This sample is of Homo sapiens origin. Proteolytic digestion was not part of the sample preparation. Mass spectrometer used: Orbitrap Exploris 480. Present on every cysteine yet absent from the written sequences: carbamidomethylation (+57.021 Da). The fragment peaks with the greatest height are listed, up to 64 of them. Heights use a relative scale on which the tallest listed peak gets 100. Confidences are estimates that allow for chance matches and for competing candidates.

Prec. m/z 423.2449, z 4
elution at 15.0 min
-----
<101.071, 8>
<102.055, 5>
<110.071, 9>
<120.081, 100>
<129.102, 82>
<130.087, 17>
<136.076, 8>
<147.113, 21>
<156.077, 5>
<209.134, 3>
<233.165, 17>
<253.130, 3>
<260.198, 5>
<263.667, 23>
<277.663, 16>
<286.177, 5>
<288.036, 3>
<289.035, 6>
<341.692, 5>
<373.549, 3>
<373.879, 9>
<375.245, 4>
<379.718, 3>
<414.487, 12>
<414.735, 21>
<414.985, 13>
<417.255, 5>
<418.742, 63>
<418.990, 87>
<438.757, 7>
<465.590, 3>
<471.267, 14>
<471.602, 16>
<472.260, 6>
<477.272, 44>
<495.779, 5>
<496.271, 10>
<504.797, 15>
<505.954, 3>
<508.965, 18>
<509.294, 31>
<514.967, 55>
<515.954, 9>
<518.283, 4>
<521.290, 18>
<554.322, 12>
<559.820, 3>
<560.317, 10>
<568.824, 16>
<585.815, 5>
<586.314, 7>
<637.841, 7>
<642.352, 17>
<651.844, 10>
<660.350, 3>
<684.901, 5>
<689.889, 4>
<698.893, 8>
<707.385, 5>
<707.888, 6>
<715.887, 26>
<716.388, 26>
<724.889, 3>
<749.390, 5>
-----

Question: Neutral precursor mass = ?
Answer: It is 1688.950 Da, since (m/z − 1.00728) × 4 gives that value.

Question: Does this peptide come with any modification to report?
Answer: No, none to report.

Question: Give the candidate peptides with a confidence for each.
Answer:
1. FIRHQSDRYVKIK (confident, 99%)

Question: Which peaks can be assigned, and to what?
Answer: imm(Q) (101.071), imm(H) (110.071), imm(F) (120.081), y1-H2O (129.102), y1-NH3 (130.087), imm(Y) (136.076), y1 (147.113), b3 2+ (209.134), a2 (233.165), y2 (260.198), b4 2+ (277.663), b5 2+ (341.692), b3 (417.255), precursor-H2O 4+ (418.742), precursor-NH3 4+ (418.990), y11 3+ (477.272), y8 2+ (504.797), y12 3+ (514.967), b4 (554.322), y9-H2O 2+ (559.820), y9-NH3 2+ (560.317), y9 2+ (568.824), b10 2+ (651.844), b11 2+ (715.887), b11 2+ iso1 (716.388)